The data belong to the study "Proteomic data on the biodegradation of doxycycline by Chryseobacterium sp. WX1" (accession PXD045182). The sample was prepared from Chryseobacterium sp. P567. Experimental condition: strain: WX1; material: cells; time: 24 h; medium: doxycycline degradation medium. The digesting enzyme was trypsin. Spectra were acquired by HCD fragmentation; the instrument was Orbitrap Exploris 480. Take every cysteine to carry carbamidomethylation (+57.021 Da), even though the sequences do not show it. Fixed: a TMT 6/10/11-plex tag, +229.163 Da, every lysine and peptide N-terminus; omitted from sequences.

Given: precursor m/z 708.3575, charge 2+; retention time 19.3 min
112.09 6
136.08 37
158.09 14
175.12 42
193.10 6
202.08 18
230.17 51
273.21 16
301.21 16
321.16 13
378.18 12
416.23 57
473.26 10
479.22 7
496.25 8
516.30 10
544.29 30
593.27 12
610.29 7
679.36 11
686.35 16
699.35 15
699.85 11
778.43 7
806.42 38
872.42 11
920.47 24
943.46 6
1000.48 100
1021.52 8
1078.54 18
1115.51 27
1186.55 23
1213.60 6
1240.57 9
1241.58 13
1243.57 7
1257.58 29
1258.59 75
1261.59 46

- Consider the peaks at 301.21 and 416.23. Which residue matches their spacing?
  The observed gap, 115.02, agrees with the residue mass of asparagine (N) with deamidation, 115.03.

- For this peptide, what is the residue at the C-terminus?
  Arginine, written R.

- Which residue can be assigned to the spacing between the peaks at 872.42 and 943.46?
  That is a gap of 71.04, so it matches alanine (A) (residue mass 71.04).

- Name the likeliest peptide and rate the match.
  AN(deam)GAYVNTGYR - very strong

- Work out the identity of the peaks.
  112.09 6 imm(R-NH3)
136.08 37 imm(Y)
158.09 14 y1-NH3
175.12 42 y1
193.10 6 unassigned
202.08 18 unassigned
230.17 51 cleaved tag
273.21 16 a1
301.21 16 b1
321.16 13 y2-NH3
378.18 12 y3-NH3
416.23 57 b2
473.26 10 b3
479.22 7 y4-NH3
496.25 8 y4
516.30 10 a4
544.29 30 b4
593.27 12 y5-NH3
610.29 7 y5
679.36 11 unassigned
686.35 16 unassigned
699.35 15 precursor-H2O++
699.85 11 precursor-NH3++
778.43 7 a6
806.42 38 b6
872.42 11 y7
920.47 24 b7
943.46 6 y8
1000.48 100 y9
1021.52 8 b8
1078.54 18 b9
1115.51 27 y10
1186.55 23 unassigned
1213.60 6 unassigned
1240.57 9 unassigned
1241.58 13 unassigned
1243.57 7 unassigned
1257.58 29 unassigned
1258.59 75 unassigned
1261.59 46 unassigned

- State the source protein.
  Amino acid ABC transporter substrate-binding protein (AOB46_14735, A0A0N1KS45, Chryseobacterium indologenes), residues 628 to 638 (shared; other genes: 5).

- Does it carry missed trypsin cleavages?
  No, none.

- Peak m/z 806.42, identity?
  m/z 806.42 = b6; the first 6 residues (ANGAYV), charge 1+.